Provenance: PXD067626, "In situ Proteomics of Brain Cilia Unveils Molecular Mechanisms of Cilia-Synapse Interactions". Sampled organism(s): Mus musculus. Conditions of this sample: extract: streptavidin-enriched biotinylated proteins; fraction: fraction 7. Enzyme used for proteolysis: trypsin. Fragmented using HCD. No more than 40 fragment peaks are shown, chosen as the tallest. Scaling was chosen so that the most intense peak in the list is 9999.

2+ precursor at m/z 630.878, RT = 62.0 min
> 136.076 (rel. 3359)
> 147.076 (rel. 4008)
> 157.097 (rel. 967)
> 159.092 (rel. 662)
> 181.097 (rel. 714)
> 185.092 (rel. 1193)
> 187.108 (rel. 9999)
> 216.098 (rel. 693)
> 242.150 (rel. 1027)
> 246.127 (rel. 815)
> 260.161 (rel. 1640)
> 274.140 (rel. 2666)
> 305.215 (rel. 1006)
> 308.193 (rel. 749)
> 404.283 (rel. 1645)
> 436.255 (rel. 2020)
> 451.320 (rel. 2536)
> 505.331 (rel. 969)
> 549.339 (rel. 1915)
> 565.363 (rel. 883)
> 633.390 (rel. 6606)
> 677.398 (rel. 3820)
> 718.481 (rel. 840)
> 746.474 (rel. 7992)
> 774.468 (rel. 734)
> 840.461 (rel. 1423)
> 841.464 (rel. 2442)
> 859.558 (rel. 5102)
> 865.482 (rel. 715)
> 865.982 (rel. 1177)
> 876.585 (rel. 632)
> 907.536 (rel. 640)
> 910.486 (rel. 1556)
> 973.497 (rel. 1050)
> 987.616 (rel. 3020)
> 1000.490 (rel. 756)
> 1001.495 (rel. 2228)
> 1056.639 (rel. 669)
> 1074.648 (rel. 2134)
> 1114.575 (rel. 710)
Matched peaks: 187.108 is y2 | 274.140 is y3 | 404.283 is b1 | 505.331 is b2 | 633.390 is b3 | 746.474 is b4 | 859.558 is b5 | 987.616 is b6 | 1074.648 is b7 | 1056.639 is b7-H2O | 718.481 is a4 | 157.097 is int(SP-CO) | 185.092 is int(SP) | 216.098 is int(QS) | 242.150 is int(QI) | 305.215 is intact tag
Sequence: (tmtpro)-VTQILQSPA [very high, 99%]
Modified residues: a TMTpro tag on the N-terminus; Formula: C50[13C]7H98N12[15N]2O17; Bond coverage: 7 of 8; Measured neutral mass: 1259.741 Da; Order taken from the database: P8-A9